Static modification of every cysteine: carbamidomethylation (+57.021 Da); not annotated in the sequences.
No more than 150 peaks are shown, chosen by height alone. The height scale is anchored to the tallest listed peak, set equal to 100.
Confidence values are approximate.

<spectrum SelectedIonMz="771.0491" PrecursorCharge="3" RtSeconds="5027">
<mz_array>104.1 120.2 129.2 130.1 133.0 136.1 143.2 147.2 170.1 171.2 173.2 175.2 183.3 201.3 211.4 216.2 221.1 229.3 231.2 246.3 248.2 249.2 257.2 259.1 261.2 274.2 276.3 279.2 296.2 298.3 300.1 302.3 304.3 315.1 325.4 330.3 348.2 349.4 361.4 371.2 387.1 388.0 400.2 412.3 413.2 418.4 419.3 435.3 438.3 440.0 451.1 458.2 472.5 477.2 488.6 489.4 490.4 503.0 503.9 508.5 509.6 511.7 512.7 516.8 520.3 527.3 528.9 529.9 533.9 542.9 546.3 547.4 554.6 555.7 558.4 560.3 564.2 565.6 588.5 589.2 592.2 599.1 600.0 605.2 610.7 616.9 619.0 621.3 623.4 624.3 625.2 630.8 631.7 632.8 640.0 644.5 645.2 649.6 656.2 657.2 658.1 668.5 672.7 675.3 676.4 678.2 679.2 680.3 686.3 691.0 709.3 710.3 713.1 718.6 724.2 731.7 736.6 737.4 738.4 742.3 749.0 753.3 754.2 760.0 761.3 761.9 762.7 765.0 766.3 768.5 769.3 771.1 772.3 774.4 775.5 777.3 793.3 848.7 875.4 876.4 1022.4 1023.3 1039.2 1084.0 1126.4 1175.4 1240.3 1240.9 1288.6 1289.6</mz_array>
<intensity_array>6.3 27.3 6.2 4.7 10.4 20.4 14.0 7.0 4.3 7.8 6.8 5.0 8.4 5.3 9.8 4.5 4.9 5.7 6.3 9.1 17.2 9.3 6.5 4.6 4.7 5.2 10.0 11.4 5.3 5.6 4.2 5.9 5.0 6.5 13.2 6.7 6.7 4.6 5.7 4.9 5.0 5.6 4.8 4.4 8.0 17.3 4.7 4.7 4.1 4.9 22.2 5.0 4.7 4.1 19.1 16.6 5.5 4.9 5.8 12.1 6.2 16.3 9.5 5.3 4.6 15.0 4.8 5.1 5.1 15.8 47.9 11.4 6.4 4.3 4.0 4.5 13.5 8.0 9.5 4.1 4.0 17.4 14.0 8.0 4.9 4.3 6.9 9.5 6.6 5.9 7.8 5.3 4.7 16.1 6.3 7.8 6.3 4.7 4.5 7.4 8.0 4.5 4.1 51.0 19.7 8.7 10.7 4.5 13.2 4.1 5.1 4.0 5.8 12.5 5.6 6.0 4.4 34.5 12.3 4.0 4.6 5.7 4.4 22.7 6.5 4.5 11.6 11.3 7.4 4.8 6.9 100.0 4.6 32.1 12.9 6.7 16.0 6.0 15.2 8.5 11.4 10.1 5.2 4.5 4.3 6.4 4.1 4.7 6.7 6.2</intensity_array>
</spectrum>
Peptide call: NPLSDPLYDCIFTVEGAGLTK at M+1
Probability: 85%
PTMs: only the fixed ones | Chemical formula: C103H160N24O34S | Matched intensity: 31% | Protein: Protein-glutamine gamma-glutamyltransferase 2 (Tgm2, P21981) | Protein positions: 610-630 | Protein's organism: Mus musculus | Neutral mass: 2310.125 Da (M+1 peak) | Stretches of unproven order: N1-S4, P6-L7, Y8-C10
Marked peaks: immonium F at 120.2, immonium Y at 136.1, y1+ at 147.2, y2-NH3+ at 231.2, y2+ at 248.2, y3+ at 361.4, b4+ at 412.3, y4+ at 418.4, y4+ isotope at 419.3, y5+ at 489.4, y5+ isotope at 490.4, y10++ at 511.7, b5+ at 527.3, y6+ at 546.3, y6+ isotope at 547.4, b10++ at 588.5, y7+ at 675.3, y7+ isotope at 676.4, b12++ at 718.6, b7+ at 737.4, b7+ isotope at 738.4, b13-H2O++ at 760.0, y8+ at 774.4, y8+ isotope at 775.5, b11+ at 1288.6, b11+ isotope at 1289.6

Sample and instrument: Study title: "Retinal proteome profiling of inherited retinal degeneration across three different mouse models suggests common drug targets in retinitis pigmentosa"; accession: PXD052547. Sample organism: Mus musculus. The study profiles the retinal proteome of three inherited retinal degeneration mouse models (rd10, RhoP23H/WT and Rpe65 knockout) against age- and sex-matched wild-type mice to find shared disease pathways and drug targets in retinitis pigmentosa. Cohorts were raised at two institutions and measured in three facilities with data-dependent or data-independent acquisition. The runs here are P23H heterozygous retinas from one data-dependent acquisition cohort. Sample details: material: retina; genotype: RhoP23H/WT heterozygous; health: retinitis pigmentosa model (autosomal dominant). Enzymatic digestion was performed using trypsin. Fragmentation was carried out by HCD, with Orbitrap Fusion Lumos as the instrument. Fragments were measured at unit resolution, so match them within 0.5 m/z.